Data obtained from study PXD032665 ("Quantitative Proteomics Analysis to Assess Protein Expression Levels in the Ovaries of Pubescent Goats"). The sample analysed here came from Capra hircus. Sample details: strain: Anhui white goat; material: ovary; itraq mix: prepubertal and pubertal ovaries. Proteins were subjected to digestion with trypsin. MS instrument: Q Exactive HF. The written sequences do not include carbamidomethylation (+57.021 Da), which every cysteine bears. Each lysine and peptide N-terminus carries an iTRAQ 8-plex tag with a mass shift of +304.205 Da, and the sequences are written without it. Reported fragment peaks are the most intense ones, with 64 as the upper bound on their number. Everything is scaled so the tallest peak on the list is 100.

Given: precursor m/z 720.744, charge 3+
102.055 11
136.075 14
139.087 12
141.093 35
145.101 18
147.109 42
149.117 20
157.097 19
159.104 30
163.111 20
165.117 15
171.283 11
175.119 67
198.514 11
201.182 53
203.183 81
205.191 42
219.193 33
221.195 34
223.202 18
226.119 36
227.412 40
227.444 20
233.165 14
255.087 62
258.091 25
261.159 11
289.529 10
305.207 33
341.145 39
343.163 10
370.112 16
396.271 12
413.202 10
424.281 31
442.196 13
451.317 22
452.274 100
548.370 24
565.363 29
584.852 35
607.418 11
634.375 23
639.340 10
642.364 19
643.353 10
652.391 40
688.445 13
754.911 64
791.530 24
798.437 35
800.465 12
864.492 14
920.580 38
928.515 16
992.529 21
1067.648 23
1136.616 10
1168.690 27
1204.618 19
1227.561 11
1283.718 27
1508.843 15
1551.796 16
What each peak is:
  175.119 y1
  607.418 y2
  791.530 y4
  396.271 y4 2+
  920.580 y5
  1067.648 y6
  1168.690 y7
  584.852 y7 2+
  1283.718 y8
  642.364 y8 2+
  1508.843 y10
  754.911 y10 2+
  798.437 y11 2+
  452.274 b1
  565.363 b2
  652.391 b3
  992.529 b6
  634.375 b3-H2O
  424.281 a1
  341.145 PQD internal
  102.055 imm(E)
Candidate: FLSPQDTFEALKR
Confidence: 0.99
Chemical formula: C85[13C]14H158N24[15N]2O27
Calculated mass: 2159.2200 Da
Bonds covered: 10 of 12
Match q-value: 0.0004
Neutral mass: 2159.210 Da